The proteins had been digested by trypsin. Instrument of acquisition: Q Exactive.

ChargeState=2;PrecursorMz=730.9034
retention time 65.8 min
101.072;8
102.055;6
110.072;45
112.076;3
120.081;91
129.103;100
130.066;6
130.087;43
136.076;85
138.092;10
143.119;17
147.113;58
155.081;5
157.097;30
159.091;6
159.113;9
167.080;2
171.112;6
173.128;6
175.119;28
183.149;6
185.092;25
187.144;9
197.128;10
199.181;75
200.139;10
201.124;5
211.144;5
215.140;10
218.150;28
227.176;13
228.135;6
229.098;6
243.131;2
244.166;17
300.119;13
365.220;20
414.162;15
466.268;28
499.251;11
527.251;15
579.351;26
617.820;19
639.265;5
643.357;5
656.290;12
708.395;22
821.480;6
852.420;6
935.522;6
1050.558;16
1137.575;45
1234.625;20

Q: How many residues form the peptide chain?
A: The peptide is 13 residues long.

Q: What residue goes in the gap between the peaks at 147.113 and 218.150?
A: It works out to 71.037, which fits alanine (A) (residue mass 71.037).

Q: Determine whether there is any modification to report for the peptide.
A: No, none to report.

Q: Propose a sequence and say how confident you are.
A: ILPSDNLELTFAK
Confidence in the match: confident

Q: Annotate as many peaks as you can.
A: 102.055: imm E, 120.081: imm F, 129.103: y1-H2O, 130.087: y1-NH3, 147.113: y1, 157.097: PS-CO internal, 167.080: PS-H2O internal, 183.149: LP-CO internal, 185.092: PS internal, 187.144: LT-CO internal, 197.128: LT-H2O internal, 199.181: a2, 200.139: y2-H2O, 201.124: y2-NH3, 211.144: LP internal, 215.140: LT internal, 218.150: y2, 227.176: b2, 228.135: NL internal, 300.119: PSD internal, 365.220: y3, 414.162: PSDN internal, 466.268: y4, 579.351: y5, 617.820: y11++, 656.290: PSDNLE internal, 708.395: y6, 821.480: y7, 935.522: y8, 1050.558: y9, 1137.575: y10, 1234.625: y11

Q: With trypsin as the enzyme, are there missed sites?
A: None.

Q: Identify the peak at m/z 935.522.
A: m/z: 935.522 | Ion: y8 | Description: the last 8 residues (NLELTFAK), charge 1+